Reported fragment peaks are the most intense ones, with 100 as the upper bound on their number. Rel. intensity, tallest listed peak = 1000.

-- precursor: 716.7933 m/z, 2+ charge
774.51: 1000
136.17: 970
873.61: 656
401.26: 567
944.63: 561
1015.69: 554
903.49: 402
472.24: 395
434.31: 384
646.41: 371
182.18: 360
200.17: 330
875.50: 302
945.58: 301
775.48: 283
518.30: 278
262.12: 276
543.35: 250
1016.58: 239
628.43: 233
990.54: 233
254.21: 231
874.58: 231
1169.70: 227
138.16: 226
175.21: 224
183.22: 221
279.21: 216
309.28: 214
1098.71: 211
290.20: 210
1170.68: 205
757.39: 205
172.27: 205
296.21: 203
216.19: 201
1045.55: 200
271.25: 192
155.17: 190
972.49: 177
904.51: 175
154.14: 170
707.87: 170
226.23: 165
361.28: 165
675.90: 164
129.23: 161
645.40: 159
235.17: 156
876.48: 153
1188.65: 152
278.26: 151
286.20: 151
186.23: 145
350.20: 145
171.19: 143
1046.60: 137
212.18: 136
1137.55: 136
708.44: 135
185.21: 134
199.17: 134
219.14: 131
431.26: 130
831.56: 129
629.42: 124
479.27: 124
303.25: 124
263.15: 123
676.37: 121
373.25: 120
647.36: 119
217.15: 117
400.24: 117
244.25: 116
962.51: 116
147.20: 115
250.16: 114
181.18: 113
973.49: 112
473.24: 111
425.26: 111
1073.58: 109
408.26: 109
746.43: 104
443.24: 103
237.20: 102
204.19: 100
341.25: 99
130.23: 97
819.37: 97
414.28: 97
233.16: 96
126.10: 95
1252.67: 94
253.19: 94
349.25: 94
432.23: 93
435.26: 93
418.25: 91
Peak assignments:
- 182.18: y1
- 250.16: a2
- 278.26: b2
- 279.21: y2-NH3
- 296.21: y2
- 425.26: y3-H2O
- 434.31: b3
- 435.26: b3 M+1
- 443.24: y3
- 645.40: b5
- 707.87: p-H2O++
- 757.39: b6-NH3
- 774.51: b6
- 775.48: b6 M+1
- 903.49: b7
- 904.51: b7 M+1
- 972.49: b8-H2O
- 990.54: b8
- 1137.55: b9
Best candidate: YNRPNEESM[Oxidation]NY (secure, 99%)
Modifications: oxidation on M9; Formula: C59H85N17O23S; Matched intensity: 23%; Bonds covered: 8 of 10; Source protein: Hexamerin 70c (Hex70c, A0A8U1C2Y4); Protein positions: 676-686; Precursor neutral mass: 1431.572 Da

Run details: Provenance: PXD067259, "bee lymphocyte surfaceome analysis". Sample from Apis mellifera. Conditions of this sample: material: hemocytes; extract: cell-surface tryptic shaving peptides. The proteins underwent trypsin digestion. Recorded with HCD fragmentation (instrument: Orbitrap Exploris 240). Fragments were measured at unit resolution, so match them within 0.5 m/z.